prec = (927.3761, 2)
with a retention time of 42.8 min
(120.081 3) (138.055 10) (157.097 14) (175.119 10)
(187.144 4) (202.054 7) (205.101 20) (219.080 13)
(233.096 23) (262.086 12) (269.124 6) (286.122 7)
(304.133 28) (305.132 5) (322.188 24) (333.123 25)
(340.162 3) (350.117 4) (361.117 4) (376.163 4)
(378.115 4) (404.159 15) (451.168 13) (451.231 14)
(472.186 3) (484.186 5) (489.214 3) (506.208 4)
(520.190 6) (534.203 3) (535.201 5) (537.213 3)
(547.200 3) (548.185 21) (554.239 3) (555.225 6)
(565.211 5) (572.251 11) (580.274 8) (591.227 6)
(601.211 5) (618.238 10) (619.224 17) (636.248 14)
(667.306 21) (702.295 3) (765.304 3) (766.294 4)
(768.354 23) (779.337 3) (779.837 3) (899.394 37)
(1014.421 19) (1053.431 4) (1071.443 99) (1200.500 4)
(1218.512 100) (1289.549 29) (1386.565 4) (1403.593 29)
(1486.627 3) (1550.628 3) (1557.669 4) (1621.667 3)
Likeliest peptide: TMAM(ox)NAFGDMTSEEFR (prob. 99%)
Mods: oxidation on M4; Monoisotopic mass: 1852.7430 Da; Precursor mass error: -2.9 ppm; Cleavages seen: 14 of 15; Source protein: Procathepsin L (CTSL, P07711); Position in protein: 74-89
Identified fragments: 120.081 imm(F) | 175.119 y1 | 205.101 a2 | 219.080 internal-AM(ox) | 233.096 b2 | 262.086 internal-M(ox)N | 286.122 b3-H2O | 304.133 b3 | 322.188 y2 | 333.123 internal-AM(ox)N | 404.159 internal-AM(ox)NA | 451.168 b4 | 451.231 y3 | 537.213 a5 | 547.200 b5-H2O | 548.185 b5-NH3 | 565.211 b5 | 572.251 b6-CH4SO | 580.274 y4 | 618.238 b6-H2O | 619.224 b6-NH3 | 636.248 b6 | 667.306 y5 | 702.295 y12²⁺ | 765.304 b7-H2O | 766.294 b7-NH3 | 768.354 y6 | 899.394 y7 | 1014.421 y8 | 1053.431 y9-H2O | 1071.443 y9 | 1200.500 y10-H2O | 1218.512 y10 | 1289.549 y11 | 1386.565 y12-NH3 | 1403.593 y12 | 1486.627 y13-CH4SO | 1550.628 y13 | 1557.669 y14-CH4SO | 1621.667 y14

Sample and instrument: The origin of the sample is Homo sapiens. The peptide ions were fragmented by HCD.